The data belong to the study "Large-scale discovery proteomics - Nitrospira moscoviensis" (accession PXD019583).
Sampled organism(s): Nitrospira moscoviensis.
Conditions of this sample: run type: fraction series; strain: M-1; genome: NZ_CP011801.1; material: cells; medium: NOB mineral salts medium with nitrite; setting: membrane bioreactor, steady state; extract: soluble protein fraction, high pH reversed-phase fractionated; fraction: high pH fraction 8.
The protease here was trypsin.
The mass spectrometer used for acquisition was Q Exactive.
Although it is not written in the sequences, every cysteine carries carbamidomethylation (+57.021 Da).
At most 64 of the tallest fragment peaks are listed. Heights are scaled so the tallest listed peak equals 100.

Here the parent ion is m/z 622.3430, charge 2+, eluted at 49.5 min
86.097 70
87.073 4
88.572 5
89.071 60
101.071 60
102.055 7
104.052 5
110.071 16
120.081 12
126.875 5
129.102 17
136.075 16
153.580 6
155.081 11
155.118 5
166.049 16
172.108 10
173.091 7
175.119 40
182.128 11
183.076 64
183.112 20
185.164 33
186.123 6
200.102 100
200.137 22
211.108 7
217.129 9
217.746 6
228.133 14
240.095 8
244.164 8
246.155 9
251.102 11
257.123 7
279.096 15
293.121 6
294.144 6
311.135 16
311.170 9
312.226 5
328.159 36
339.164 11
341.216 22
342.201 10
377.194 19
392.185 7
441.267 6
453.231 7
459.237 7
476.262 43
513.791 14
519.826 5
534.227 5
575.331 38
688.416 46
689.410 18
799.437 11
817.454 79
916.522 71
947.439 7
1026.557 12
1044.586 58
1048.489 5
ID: AQQVELVVMAR (high, 99%)
PTMs: none
Chemical formula: C53H94N16O16S
Explained intensity: 66%
Species: Nitrospira moscoviensis
Residues the ladder does not order: A1-Q2
Fragment ions: b2 (200.102) | y7 (817.454) | y8 (916.522) | imm L/I (86.097) | b2-NH3 (183.076) | imm Q (101.071) | y9 (1044.586) | y6 (688.416) | y4 (476.262) | y1 (175.119) | y5 (575.331) | b3 (328.159) | int(QV-CO) (200.137) | y3 (377.194) | b3-NH3 (311.135) | y9-H2O++ (513.791) | int(QV) (228.133) | a2 (172.108) | int(VEL) (342.201) | y2 (246.155) | int(QQ) (257.123) | y4-NH3 (459.237) | imm E (102.055) | int(VELV) (441.267) | imm M (104.052) | int(LVV) (312.226)